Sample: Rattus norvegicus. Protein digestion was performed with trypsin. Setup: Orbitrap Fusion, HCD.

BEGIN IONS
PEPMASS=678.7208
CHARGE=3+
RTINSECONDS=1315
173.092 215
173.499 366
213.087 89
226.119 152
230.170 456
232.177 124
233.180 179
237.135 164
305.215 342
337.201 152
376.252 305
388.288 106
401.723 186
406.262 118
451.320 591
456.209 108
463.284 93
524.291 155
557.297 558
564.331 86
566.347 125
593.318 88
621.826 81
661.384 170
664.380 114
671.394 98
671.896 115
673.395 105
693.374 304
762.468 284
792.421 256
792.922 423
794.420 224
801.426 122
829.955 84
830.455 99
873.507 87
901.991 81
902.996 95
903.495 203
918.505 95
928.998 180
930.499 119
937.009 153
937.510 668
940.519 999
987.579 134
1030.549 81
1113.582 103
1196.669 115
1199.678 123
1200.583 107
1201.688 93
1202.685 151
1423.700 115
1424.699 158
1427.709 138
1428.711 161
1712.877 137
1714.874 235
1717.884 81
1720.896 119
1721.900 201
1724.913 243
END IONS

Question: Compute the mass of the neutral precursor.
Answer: Take the m/z, subtract 1.00728, multiply what remains by 3, and you get 2033.141 Da.

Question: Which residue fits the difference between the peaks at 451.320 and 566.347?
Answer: The peaks are 115.027 apart, matching aspartate (D) with residue mass 115.027.

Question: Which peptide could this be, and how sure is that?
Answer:
1) [+304.2071]-ASTETPRPQPVDK[+304.2071]	very high

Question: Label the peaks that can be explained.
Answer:
451.320: y1+ +K[+304.2071]
566.347: y2+ +D
762.468: y4+ +PV
987.579: y6+ +PQ
671.394: y9++ +TPR
829.955: y12++ +STE
376.252: b1+ +[+304.2071]-A
463.284: b2+ +S
564.331: b3+ +T
693.374: b4+ +E
794.420: b5+ +T
524.291: b7++ +PR
792.421: b12++
873.507: y5-NH3+
1030.549: b7-NH3+
305.215: intact tag
671.896: y9++ iso1
792.922: b12++ iso1
830.455: y12++ iso1

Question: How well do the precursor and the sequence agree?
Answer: +0.2 ppm, based on a calculated m/z of 678.7207.